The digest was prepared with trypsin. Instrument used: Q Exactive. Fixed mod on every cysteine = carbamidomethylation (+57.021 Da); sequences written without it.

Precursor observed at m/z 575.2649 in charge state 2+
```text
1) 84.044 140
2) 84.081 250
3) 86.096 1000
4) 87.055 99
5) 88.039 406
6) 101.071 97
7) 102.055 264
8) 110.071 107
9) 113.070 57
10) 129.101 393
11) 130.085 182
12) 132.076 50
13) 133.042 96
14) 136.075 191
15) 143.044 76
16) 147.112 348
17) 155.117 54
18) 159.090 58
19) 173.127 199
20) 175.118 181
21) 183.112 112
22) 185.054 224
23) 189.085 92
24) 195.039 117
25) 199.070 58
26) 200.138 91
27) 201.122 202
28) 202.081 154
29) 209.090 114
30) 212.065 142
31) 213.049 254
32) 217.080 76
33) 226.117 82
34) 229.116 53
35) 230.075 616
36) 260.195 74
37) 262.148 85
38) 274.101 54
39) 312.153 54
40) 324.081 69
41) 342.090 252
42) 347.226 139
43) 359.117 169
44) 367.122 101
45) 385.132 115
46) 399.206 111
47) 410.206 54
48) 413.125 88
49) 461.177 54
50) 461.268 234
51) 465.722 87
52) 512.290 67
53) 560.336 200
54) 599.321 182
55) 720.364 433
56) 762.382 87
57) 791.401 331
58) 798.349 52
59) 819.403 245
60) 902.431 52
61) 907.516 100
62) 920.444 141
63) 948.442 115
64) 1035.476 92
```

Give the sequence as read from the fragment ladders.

The neutral mass of the precursor (m/z 575.2649, 2+) is 1148.515 Da.

y series read C-terminus first; origin at water plus a proton (19.018):
y1 147.112: +128.094 = K
y2 260.195: +113.083 = L/I
y3 347.226: +87.031 = S
y4 461.268: +114.042 = N
y5 560.336: +99.068 = V
y6 720.364: +160.028 = C(+57.02)
y7 791.401: +71.037 = A
y8 920.444: +129.043 = E
MH+ minus the last y ion: 229.08 = a gap that may be D + N (this step gives no order)

b series, N-terminal residue first, counted from a proton (1.007):
b2 230.075: +229.068 = a gap that may be D + N (this step gives no order)
b3 359.117: +129.042 = E

Putting the steps together: (229.068 Da)EACVNSLK. This is not a full sequence. Each L may be isoleucine.

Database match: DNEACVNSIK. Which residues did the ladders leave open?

229.068 = DN (calculated 229.070)
Peptide mass: 1148.513 Da (calculated).

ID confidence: 0.99
Explained peaks:
y1 +K	147.112
y2 +I	260.195
y3 +S	347.226
y4 +N	461.268
y5 +V	560.336
y6 +C	720.364
y7 +A	791.401
y8 +E	920.444
b2 +DN	230.075
b3 +E	359.117
y1-H2O	129.101
y1-NH3	130.085
y8-H2O	902.431
b2-H2O	212.065
b2-NH3	213.049
b3-NH3	342.090
b4-NH3	413.125
a1	88.039
a2	202.081
SI-CO internal	173.127
SI-H2O internal	183.112
SI internal	201.122
CVNS internal	461.177
immonium E-H2O	84.044
immonium K-NH3	84.081
immonium L/I	86.096
immonium N	87.055
immonium E	102.055
immonium C(cam)	133.042